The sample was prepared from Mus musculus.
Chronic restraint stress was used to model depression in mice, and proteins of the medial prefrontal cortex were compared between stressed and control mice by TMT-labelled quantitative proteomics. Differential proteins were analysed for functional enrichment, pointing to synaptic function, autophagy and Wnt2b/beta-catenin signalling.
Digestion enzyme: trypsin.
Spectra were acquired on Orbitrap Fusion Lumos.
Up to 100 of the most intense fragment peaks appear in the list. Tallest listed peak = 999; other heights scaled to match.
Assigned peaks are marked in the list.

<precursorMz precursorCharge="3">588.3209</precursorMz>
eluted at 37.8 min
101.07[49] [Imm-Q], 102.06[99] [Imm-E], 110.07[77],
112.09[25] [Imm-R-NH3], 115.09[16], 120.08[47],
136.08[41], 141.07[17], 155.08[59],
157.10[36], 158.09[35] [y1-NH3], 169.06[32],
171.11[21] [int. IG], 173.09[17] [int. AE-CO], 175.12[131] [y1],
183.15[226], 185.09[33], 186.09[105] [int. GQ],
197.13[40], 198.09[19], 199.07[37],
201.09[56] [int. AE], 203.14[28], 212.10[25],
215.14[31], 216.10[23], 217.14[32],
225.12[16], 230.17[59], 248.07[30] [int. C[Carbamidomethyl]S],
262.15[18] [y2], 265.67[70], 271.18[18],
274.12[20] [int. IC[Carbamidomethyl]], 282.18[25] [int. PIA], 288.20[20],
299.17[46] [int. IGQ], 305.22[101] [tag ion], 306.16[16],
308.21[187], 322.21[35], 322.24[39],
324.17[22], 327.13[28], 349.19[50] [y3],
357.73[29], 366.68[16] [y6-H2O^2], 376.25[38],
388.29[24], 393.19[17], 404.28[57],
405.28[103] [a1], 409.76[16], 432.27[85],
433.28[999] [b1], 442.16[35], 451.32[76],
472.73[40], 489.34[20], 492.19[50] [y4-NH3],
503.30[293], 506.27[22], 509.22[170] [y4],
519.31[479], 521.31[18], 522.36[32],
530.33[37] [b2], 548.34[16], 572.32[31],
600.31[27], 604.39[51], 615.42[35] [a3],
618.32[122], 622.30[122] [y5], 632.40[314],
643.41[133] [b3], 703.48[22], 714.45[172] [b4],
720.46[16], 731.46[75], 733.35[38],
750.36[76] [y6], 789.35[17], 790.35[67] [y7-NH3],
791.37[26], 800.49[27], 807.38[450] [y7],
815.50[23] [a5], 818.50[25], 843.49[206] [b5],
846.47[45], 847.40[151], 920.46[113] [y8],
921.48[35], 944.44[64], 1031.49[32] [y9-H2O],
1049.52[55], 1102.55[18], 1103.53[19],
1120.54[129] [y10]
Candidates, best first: {"[TMTpro]-QPIAEIGQIC[Carbamidomethyl]SSR": "secure, 99%"}
Formula: C68[13C]7H128N20[15N]2O24S
Calculated mass: 1761.9368 Da
Intensity explained: 50%
Bonds covered: 12 of 12
Source protein: Cysteine desulfurase (Nfs1, Q9Z1J3)
Protein positions: 215-227
Neutral mass: 1761.941 Da
Residues whose order the peaks leave open: none